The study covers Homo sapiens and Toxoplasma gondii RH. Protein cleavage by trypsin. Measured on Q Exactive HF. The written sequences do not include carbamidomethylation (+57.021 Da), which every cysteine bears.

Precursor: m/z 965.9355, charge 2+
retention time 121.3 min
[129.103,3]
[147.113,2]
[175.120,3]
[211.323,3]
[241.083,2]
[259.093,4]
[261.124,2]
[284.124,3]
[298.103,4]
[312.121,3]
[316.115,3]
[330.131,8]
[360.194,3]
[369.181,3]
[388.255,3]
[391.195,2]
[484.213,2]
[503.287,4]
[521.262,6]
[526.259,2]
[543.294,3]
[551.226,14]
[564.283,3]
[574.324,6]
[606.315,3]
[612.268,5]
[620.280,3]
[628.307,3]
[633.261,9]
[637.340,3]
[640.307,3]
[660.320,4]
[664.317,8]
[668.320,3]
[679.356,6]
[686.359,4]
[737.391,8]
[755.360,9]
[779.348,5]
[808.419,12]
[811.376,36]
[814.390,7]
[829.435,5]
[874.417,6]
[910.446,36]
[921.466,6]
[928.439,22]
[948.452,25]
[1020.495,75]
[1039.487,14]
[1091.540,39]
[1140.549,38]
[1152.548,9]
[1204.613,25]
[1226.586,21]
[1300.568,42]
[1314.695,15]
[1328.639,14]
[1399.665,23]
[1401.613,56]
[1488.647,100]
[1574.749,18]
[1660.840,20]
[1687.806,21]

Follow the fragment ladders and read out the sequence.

Neutral mass 1929.856 Da (precursor m/z 965.9355, 2+).

The y series goes from the C-terminus, and its starting value is water plus a proton (19.018):
y1 175.120: +156.102 = R
y3 391.195: +216.075 = maybe D + T, or E + S; order not shown
y4 551.226: +160.031 = C(+57.02)
y5 664.317: +113.091 = L/I
y6 811.376: +147.059 = F
y7 910.446: +99.070 = V
y8 1039.487: +129.041 = E
y9 1140.549: +101.062 = T
y10 1300.568: +160.019 = C(+57.02)
y11 1401.613: +101.045 = T
y12 1488.647: +87.034 = S
MH+ minus the last y ion: 442.22 = an unresolved gap

b ladder from the N-terminus, baseline proton = 1.007:
b2 259.093: +258.086 = maybe E + E
b3 330.131: +71.038 = A

Joining the ladders at b 330.131 and y 1488.647: 113.09 = L/I

Putting the steps together: [258.086 Da]ALSTCTEVFLC[216.075 Da]R. This is not a full sequence. Mass does not tell L from I, so L stands for either.

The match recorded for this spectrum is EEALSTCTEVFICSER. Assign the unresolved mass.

The gap of 258.086 is EE, calculated 258.085.
The gap of 216.075 is SE, calculated 216.075.
Peptide mass: 1929.845 Da (calculated).

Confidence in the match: near certain
Ion assignments: 175.120 [y1+], 391.195 [y3+], 551.226 [y4+], 664.317 [y5+], 811.376 [y6+], 910.446 [y7+], 1039.487 [y8+], 1140.549 [y9+], 1300.568 [y10+], 1401.613 [y11+], 1488.647 [y12+], 259.093 [b2+], 330.131 [b3+], 241.083 [b2-H2O+], 312.121 [b3-H2O+]